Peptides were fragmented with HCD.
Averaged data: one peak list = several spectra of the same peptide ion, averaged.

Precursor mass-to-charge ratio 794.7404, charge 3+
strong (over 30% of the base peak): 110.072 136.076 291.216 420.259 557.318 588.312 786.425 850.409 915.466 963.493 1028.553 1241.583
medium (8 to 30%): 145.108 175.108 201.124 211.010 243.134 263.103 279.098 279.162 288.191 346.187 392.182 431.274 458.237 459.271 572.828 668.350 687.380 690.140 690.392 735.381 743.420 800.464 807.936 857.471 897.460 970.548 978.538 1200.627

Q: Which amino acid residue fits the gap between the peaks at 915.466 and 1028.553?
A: Taking the difference yields 113.087, in agreement with leucine or isoleucine (L/I), residue mass 113.084.

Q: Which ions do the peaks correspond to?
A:
ion	m/z
y1	291.216
y2	420.259
y3	557.318
y3++	279.162
y5	786.425
y6	915.466
y6++	458.237
y7	1028.553
b2	346.187
b3	459.271
b4	588.312
b5	735.381
b6	850.409
b7	963.493
b9	1241.583
y4-NH3	668.350
y6-H2O	897.460
a3	431.274
internal IE	243.134
internal FD	263.103
internal YD	279.098
internal DIY	392.182
imm H	110.072
imm Y	136.076
whole tag	145.108

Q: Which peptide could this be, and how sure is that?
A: (+144.10)-SNIEFDIYDIIETQHEK(+144.10)
How sure: 99%
Close rivals: n/a